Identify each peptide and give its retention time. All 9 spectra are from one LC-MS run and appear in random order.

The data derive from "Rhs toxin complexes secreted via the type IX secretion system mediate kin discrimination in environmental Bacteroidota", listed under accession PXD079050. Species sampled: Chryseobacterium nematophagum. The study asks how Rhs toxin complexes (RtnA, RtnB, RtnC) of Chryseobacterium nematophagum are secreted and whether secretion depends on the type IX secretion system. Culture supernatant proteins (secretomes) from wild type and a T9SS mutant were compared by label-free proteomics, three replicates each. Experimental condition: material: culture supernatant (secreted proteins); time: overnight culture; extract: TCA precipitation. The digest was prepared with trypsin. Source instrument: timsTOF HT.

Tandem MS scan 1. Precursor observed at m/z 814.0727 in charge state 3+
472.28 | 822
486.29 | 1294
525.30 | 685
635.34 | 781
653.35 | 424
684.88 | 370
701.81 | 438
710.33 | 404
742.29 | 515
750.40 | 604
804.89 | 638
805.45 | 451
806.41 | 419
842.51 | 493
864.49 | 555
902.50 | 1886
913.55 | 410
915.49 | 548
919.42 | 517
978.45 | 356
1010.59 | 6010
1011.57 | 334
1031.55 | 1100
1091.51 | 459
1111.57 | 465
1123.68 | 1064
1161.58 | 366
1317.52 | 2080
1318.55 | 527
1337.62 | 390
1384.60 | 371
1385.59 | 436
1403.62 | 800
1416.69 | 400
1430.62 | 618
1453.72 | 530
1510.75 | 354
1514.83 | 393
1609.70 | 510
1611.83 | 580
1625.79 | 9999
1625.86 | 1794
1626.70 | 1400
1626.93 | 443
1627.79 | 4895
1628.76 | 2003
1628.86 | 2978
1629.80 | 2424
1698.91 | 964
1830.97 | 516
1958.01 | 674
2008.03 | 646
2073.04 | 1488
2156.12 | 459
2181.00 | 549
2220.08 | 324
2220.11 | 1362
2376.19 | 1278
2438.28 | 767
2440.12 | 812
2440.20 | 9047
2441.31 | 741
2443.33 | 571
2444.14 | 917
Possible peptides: {"GYFDQMGQKM(ox)DIPADKIPELK": "98%"}
Identified fragments:
486.29,y4
742.29,b6
842.51,y7
913.55,y8
915.49,y16 2+
1010.59,y9
1123.68,y10
1317.52,b11
1430.62,b12
1698.91,y15
1958.01,y17
2073.04,y18
2156.12,y19-CH4SO
2181.00,b19
2220.11,y19
2440.20,precursor
Probable co-eluting peptide: LVGDNVEPGIYPIDK/2 at m/z 814.93, with y4 472.28, y5 635.34, y7 805.45, y8 902.50, y9 1031.55
RT: 41.2 min

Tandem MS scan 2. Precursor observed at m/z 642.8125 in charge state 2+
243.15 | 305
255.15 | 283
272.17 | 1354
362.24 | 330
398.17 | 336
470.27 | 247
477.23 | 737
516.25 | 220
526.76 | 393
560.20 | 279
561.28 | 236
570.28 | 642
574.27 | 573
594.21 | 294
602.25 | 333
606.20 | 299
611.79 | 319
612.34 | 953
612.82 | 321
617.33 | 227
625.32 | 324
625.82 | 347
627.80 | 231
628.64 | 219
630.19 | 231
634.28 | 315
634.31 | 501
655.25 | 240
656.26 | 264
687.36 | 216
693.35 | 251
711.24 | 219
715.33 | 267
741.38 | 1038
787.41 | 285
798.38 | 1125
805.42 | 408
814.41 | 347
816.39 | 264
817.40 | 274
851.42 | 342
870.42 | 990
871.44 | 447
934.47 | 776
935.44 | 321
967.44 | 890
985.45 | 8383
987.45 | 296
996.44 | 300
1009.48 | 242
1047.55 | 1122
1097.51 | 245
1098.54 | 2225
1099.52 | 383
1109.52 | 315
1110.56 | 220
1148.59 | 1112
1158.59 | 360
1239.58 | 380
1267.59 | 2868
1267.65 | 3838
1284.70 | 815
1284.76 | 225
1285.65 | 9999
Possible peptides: {"WIDEESYSKK": "99%"}
Identified fragments:
272.17,a2
362.24,y3
612.34,y5
741.38,y6
870.42,y7
967.44,y8-H2O
985.45,y8
1098.54,y9
RT: 24.4 min

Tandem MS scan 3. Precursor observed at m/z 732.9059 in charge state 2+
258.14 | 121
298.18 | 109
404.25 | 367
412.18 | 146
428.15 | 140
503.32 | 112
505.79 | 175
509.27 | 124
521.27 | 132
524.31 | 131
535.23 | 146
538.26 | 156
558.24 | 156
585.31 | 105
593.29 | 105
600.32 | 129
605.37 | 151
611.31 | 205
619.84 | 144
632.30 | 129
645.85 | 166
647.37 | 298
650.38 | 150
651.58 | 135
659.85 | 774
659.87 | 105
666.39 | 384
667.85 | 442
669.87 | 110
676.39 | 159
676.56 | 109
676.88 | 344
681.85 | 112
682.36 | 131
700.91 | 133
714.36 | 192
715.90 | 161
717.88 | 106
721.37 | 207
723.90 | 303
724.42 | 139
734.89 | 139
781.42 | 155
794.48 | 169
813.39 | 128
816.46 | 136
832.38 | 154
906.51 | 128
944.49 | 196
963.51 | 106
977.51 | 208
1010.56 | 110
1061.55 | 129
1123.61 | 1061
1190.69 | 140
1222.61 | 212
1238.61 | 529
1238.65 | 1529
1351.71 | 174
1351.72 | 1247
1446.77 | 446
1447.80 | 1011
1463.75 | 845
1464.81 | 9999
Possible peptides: {"ILDNSQKYVKEK": "99%"}
Identified fragments:
258.14,y2-H2O
404.25,y3
503.32,y4
611.31,y10-NH3 2+
659.85,b11 2+
666.39,y5
667.85,y11-NH3 2+
723.90,precursor-H2O 2+
781.42,b7-H2O
794.48,y6
944.49,b8-H2O
1061.55,b9
1123.61,y9
1238.65,y10
1351.72,y11
1464.81,precursor
RT: 21.5 min

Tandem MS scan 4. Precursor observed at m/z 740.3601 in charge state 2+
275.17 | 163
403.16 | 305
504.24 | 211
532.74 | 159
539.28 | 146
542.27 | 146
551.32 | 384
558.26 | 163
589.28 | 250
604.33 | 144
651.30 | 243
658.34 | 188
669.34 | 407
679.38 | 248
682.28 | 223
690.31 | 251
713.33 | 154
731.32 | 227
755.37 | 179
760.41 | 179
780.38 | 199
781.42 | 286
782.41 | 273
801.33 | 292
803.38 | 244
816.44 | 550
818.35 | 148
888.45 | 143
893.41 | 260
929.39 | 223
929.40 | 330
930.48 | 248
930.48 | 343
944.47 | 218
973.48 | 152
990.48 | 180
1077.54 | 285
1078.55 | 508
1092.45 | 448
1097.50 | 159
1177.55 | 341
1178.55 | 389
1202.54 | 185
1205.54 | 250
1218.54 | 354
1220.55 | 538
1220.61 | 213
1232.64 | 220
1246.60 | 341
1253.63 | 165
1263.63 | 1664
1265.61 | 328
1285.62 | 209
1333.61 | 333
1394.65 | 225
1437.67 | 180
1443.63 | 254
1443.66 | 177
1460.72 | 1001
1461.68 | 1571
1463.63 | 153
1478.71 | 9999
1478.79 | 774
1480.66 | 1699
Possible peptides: {"SEWFNHQYIQK": "99%"}
Identified fragments:
275.17,y2
403.16,b3
539.28,y8 2+
551.32,y4
679.38,y5
801.33,b6
816.44,y6
929.39,b7
930.48,y7
1077.54,y8
1092.45,b8
1177.55,a9
1178.55,a9 M+1
1205.54,b9
1246.60,y9-NH3
1263.63,y9
1333.61,b10
RT: 31.8 min

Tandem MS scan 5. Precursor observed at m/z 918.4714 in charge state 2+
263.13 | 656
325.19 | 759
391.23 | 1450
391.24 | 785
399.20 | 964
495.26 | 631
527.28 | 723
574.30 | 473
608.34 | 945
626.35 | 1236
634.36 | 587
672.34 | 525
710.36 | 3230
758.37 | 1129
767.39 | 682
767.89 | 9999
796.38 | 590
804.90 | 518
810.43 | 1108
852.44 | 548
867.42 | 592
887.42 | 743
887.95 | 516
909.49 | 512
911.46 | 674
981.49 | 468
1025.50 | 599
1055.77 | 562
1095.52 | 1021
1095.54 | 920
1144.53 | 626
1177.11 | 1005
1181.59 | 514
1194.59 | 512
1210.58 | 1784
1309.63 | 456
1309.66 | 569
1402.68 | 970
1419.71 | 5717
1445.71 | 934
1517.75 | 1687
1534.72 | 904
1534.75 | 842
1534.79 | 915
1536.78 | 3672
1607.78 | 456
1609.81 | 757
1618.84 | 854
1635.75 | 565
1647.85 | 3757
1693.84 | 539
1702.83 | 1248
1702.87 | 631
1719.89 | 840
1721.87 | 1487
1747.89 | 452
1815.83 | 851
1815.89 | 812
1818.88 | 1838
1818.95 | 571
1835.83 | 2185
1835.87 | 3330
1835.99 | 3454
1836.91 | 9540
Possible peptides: {"STLPQVNANNYSGVKFP": "99%"}
Identified fragments:
391.23,y3
399.20,int(VNAN)
527.28,b5
608.34,b6-H2O
626.35,b6
634.36,y6
710.36,y13-H2O 2+
767.89,y14 2+
911.46,y8
1025.50,y9
1210.58,y11
1309.66,y12
1419.71,y13-H2O
1445.71,b14
1517.75,y14-NH3
1534.75,y14
1647.85,y15
1702.87,b16-H2O
RT: 45.0 min

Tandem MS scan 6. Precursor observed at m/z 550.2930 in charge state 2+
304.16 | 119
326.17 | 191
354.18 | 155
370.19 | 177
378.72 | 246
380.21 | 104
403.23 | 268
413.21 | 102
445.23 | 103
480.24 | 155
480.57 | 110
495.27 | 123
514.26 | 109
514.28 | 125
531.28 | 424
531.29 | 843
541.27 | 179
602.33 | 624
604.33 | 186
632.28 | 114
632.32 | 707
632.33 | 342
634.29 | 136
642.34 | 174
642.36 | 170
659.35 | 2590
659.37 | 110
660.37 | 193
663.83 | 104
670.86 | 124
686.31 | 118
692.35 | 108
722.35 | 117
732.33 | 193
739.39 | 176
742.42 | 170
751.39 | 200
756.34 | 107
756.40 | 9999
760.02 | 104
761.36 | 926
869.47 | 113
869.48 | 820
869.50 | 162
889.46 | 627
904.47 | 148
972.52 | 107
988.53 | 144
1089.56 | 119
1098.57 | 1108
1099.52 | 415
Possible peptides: {"ETLPGAQVER": "99%"}
Identified fragments:
304.16,y2
326.17,b3-H2O
354.18,int(PGAQ)
370.19,y7-NH3 2+
403.23,y3
480.24,b5-H2O
514.26,y4-NH3
531.29,y4
602.33,y5
659.35,y6
756.40,y7
869.48,y8
RT: 26.1 min

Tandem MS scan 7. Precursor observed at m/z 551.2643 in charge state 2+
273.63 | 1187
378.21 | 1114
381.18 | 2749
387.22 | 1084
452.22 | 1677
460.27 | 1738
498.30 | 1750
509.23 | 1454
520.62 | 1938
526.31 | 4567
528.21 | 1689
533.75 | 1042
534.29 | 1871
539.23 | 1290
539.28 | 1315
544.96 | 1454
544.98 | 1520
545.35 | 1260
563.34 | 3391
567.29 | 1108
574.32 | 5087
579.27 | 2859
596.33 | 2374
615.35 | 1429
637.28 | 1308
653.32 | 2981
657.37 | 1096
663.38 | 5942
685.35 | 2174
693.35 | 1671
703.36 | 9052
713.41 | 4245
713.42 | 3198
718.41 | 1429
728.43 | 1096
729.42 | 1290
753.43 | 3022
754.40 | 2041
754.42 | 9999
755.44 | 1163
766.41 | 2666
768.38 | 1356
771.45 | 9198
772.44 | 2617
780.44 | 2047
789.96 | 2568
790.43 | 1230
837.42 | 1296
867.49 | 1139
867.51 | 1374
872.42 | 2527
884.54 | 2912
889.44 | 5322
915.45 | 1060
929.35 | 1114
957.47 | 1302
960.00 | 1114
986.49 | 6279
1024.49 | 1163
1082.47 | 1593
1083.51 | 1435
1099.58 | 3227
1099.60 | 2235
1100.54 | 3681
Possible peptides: {"DPWENIEAK": "99%"}
Identified fragments:
460.27,y4
528.21,b4
574.32,y5
685.35,y6-H2O
703.36,y6
872.42,y7-NH3
889.44,y7
986.49,y8
RT: 34.3 min

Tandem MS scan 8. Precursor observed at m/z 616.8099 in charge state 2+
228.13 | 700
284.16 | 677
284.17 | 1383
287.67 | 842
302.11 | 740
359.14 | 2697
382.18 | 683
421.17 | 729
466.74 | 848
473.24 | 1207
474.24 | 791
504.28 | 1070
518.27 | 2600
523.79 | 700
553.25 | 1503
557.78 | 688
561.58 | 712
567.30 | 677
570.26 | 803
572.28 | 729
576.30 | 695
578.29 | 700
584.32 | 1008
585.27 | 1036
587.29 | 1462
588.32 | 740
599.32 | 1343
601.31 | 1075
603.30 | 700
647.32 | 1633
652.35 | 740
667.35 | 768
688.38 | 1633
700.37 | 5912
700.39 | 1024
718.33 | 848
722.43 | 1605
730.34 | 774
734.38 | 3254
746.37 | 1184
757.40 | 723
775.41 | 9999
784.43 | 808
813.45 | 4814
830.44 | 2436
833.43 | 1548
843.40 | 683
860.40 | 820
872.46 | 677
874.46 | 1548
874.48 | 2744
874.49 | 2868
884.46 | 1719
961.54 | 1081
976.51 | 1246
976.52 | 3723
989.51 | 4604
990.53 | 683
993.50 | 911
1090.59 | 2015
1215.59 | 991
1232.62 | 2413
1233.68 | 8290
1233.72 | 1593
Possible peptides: {"GWDVSAVSFHK": "99%"}
Identified fragments:
284.17,y2
359.14,b3
518.27,y4
599.32,y5-H2O
688.38,y6
757.40,y7-H2O
775.41,y7
874.48,y8
989.51,y9
Probable co-eluting peptide: AGEYIINYYK/2 at m/z 617.31, with b4 421.17, y5 700.37, y6 813.45, y7 976.52
RT: 37.1 min

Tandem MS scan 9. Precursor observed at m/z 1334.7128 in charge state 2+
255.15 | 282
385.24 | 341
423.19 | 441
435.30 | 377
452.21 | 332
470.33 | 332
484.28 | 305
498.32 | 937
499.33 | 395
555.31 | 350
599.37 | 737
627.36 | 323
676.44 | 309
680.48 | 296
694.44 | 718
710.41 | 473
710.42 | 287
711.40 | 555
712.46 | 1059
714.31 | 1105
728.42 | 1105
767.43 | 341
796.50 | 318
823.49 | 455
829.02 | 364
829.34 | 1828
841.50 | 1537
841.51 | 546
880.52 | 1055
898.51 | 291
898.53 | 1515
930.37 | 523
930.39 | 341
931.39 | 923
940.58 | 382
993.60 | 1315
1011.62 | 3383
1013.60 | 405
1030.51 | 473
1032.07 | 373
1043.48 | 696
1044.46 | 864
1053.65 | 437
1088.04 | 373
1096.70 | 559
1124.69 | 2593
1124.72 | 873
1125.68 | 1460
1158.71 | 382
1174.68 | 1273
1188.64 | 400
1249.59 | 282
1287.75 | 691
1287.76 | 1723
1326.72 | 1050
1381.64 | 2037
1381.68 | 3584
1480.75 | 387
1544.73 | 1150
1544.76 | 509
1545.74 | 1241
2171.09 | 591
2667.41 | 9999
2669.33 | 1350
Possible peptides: {"IASLILTEGLIYPQLLTDYQM(ox)EK": "99%"}
Identified fragments:
385.24,b4
423.19,y3
498.32,b5
694.44,b7-H2O
712.46,b7
714.31,y5
823.49,b8-H2O
829.34,y6
841.50,b8
880.52,b9-H2O
898.53,b9
930.39,y7
993.60,b10-H2O
1011.62,b10
1043.48,y8
1096.70,a11
1124.69,b11
1287.76,b12
1381.68,y11
1544.73,y12
1545.74,y12 M+1
2171.09,y18
RT: 67.7 min